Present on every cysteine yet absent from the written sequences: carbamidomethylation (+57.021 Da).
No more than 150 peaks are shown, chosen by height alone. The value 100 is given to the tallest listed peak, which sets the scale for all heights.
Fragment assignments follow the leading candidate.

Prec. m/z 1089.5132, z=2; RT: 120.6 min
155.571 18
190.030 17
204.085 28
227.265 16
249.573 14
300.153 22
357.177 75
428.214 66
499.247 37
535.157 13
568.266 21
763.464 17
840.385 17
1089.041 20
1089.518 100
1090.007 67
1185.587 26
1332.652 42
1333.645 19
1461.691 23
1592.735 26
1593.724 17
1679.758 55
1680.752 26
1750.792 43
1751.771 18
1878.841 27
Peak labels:
763.464  y6
1185.587  y9
1332.652  y10
1461.691  y11
1592.735  y12
1679.758  y13
840.385  y13²⁺
1750.792  y14
1878.841  y16
300.153  b3
357.177  b4
428.214  b5
499.247  b6
568.266  b7-H2O
1333.645  y10 13C
1680.752  y13 13C
Sequence: (ac)-GSIGAASMEFCFDVFKELK
Estimated probability: 99%
Runners-up: -
Chemical formula: C98H148N22O30S2 | Calculated mass: 2177.0173 Da | Mass error: -2.5 ppm | Explained intensity: 62% | Bond coverage: 9 of 18 | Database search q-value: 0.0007 | Order not shown by the fragments: G1-I3, C11-D13, V14-K19

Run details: Experimental condition: strain: C57BL/6J; material: feces; treatment: 20% casein protein diet. Proteolytic enzyme: trypsin. Fragmentation by HCD; spectra measured on Q Exactive HF.